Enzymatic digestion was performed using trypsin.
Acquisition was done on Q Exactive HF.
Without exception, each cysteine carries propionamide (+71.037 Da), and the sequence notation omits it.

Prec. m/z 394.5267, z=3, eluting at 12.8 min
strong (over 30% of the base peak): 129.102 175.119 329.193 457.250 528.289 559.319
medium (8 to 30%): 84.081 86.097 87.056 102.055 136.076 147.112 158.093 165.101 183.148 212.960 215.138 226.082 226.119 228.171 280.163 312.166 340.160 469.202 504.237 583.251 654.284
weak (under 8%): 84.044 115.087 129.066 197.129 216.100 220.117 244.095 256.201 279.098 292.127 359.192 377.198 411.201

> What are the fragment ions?
175.12 is y(1) +R, 329.19 is y(3) +PG, 165.10 is y(3) 2+, 457.25 is y(5) +GA, 528.29 is y(6) +A, 244.10 is b(2) +NE, 469.20 is b(4) +PQ, 583.25 is b(5) +N, 654.28 is b(6) +A, 158.09 is y(1)-NH3, 312.17 is y(3)-NH3, 226.08 is b(2)-H2O, 87.06 is a(1), 216.10 is a(2), 129.07 is int AG, 226.12 is int PQ, 340.16 is int PQN, 411.20 is int PQNA, 84.04 is immonium E-H2O, 102.06 is immonium E

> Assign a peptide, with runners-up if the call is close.
NEPQNAAGAPGR (prob. 99%)

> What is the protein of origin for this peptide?
Ras-related protein Rab-5C (RAB5C, Q58DS9), residues 185 to 196.

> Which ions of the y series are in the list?
y1, y3, y5 and y6.

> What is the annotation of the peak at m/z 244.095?
m/z: 244.095 | Ion: b(2) | Description: the first 2 residues (NE), charge 1+